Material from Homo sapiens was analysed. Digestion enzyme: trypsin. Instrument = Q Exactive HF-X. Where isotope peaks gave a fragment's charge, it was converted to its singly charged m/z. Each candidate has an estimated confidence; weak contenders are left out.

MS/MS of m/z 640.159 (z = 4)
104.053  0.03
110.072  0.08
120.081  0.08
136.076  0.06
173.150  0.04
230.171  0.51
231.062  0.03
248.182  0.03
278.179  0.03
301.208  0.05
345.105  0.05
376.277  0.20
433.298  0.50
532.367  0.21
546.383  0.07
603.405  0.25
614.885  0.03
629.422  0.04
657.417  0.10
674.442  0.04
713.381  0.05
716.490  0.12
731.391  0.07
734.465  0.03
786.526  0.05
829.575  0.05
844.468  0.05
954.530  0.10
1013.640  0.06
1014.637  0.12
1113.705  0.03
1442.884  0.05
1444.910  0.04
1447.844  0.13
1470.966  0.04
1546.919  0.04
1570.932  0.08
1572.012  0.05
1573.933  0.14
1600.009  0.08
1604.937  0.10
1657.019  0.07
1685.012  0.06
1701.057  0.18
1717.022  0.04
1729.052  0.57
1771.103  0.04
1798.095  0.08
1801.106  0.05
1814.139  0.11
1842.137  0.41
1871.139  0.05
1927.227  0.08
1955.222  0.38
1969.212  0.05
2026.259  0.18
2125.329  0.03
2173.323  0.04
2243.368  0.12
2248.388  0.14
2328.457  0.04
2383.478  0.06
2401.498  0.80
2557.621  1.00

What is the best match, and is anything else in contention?
- (+229.16)-AQK(+229.16)VEVK(+229.16)EELLAVGK(+229.16)	99%

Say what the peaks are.
376.277: y1
433.298: y2
532.367: y3
603.405: y4
716.490: y5
829.575: y6
1444.910: y9
301.208: b1
786.526: b3
1014.637: b5
1113.705: b6
1470.966: b7
1600.009: b8
1729.052: b9
1842.137: b10
1955.222: b11
2026.259: b12
1013.640: b12^2
2125.329: b13
1572.012: a8
1701.057: a9
1814.139: a10
1927.227: a11
2557.621: parent
230.171: tag ion

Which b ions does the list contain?
b1, b3, b5, b6, b7, b8, b9, b10, b11, b12 and b13.

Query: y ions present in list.
y1, y2, y3, y4, y5, y6 and y9.

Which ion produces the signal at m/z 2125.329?
mz=2125.329; ion=b13; description=the first 13 residues (AQKVEVKEELLAV), charge 1+